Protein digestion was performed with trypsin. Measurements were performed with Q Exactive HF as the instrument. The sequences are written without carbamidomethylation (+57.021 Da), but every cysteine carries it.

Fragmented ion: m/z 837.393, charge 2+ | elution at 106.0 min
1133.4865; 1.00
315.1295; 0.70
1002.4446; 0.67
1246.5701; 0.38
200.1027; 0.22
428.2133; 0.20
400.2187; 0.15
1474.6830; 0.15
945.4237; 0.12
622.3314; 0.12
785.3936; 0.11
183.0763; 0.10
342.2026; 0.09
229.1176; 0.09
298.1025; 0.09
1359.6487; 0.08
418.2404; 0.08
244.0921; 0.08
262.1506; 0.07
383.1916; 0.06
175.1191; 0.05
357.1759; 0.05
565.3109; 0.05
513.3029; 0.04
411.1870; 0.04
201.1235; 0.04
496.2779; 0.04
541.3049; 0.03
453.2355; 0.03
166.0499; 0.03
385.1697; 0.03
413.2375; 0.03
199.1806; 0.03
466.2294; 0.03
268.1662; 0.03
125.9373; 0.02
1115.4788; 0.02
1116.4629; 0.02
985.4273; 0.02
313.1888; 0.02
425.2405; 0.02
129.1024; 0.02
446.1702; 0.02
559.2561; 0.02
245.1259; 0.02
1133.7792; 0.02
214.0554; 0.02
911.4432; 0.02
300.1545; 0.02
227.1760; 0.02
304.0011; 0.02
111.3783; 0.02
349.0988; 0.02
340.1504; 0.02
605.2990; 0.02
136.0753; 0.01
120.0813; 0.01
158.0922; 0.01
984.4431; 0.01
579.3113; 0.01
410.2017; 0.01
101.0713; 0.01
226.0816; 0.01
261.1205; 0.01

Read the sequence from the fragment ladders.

The precursor ion at m/z 837.393 carries charge 2+, so its neutral mass is 1672.771 Da.

With water plus a proton (19.018) as the starting point, the y ladder from the C-terminus reads:
y1 175.1191: +156.1013 = R
y2 262.1506: +87.0315 = S
y? 418.2404: +156.0898 = a mass that would fit R, or G + V
y? 565.3109: +147.0705 = F
y? 622.3314: +57.0205 = G
y? 785.3936: +163.0622 = Y
y? 945.4237: +160.0301 = C(+57.02)
y? 1002.4446: +57.0209 = G
y? 1133.4865: +131.0419 = M
y? 1246.5701: +113.0836 = L/I
y? 1359.6487: +113.0786 = L/I
y? 1474.6830: +115.0343 = D
What is left from the last y ion to MH+: 199.10 = a mass that would fit A + Q

b series (read from the N-terminus; start 1.007, a proton):
b2 200.1027: +199.0954 = a mass that would fit A + Q
b3 315.1295: +115.0268 = D
b4 428.2133: +113.0838 = L/I

Reading, N- to C-terminus: {199.0954}DLLMGCYGF{156.0898}SR (unresolved stretches are given as masses). L is written for L/I.

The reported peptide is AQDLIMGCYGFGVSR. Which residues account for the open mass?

199.0954: AQ, 199.096 by calculation
156.0898: GV, 156.090 by calculation
The peptide's calculated mass is 1672.770 Da.

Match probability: 99%
Ions assigned:
  1133.4865 y10
  315.1295 b3
  1002.4446 y9
  1246.5701 y11
  200.1027 b2
  428.2133 b4
  400.2187 a4
  1474.6830 y13
  945.4237 y8
  622.3314 y6
  785.3936 y7
  183.0763 b2-NH3
  342.2026 int(DLI)
  229.1176 int(DL)
  298.1025 b3-NH3
  1359.6487 y12
  418.2404 y4
  244.0921 int(QD)
  262.1506 y2
  175.1191 y1
  357.1759 int(QDL)
  565.3109 y5
  411.1870 b4-NH3
  201.1235 int(DL-CO)
  199.1806 int(LI-CO)
  1115.4788 y10-H2O
  1116.4629 y10-NH3
  985.4273 y9-NH3
  245.1259 y2-NH3
  227.1760 int(LI)
  349.0988 int(MGC)
  605.2990 y6-NH3
  136.0753 immonium Y
  120.0813 immonium F
  158.0922 y1-NH3
  984.4431 y9-H2O
  410.2017 b4-H2O
  101.0713 immonium Q